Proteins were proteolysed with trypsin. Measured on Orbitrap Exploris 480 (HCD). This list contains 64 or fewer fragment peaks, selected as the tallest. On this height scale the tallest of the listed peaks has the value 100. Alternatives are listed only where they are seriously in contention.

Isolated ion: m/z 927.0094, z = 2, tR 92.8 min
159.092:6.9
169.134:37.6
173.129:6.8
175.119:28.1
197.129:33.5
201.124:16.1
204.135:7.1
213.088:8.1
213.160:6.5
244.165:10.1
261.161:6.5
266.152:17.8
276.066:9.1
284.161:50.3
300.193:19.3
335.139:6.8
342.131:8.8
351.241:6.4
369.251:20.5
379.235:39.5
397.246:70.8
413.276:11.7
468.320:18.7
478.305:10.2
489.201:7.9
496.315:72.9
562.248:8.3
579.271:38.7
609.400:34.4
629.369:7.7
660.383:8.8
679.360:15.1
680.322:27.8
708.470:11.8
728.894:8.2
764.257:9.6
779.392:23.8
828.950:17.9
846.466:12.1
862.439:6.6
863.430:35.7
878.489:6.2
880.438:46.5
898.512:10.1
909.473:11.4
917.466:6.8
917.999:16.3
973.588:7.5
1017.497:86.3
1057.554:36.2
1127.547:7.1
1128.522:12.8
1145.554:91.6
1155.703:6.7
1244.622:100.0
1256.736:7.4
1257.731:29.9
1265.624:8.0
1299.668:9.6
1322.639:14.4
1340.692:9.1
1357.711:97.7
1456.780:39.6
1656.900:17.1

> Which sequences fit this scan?
PVSLVIVQHTVTPFC[Carbamidomethyl]R (99%)

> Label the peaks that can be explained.
y1 = 175.119, y4 = 579.271, y5 = 680.322, y6 = 779.392, y7 = 880.438, y8 = 1017.497, y9 = 1145.554, y10 = 1244.622, y11 = 1357.711, y11++ = 679.360, y12 = 1456.780, y12++ = 728.894, y14 = 1656.900, y14++ = 828.950, y15++ = 878.489, b2 = 197.129, b3 = 284.161, b4 = 397.246, b5 = 496.315, b6 = 609.400, b7 = 708.470, b9 = 973.588, y4-NH3 = 562.248, y9-H2O = 1127.547, y9-NH3 = 1128.522, y11-NH3 = 1340.692, b3-H2O = 266.152, b4-H2O = 379.235, b5-H2O = 478.305, b11-H2O = 1155.703, b12-H2O = 1256.736, b12-NH3 = 1257.731, b12-NH3++ = 629.369, a2 = 169.134, a4 = 369.251, a5 = 468.320, precursor-H2O++ = 917.999, int(SL-CO) = 173.129, int(SL) = 201.124, int(LV) = 213.160, int(VSL) = 300.193, int(SLVI) = 413.276

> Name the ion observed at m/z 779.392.
The m/z 779.392 peak is y6, meaning the last 6 residues (VTPFCR), charge 1+.

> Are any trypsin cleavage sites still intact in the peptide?
None present.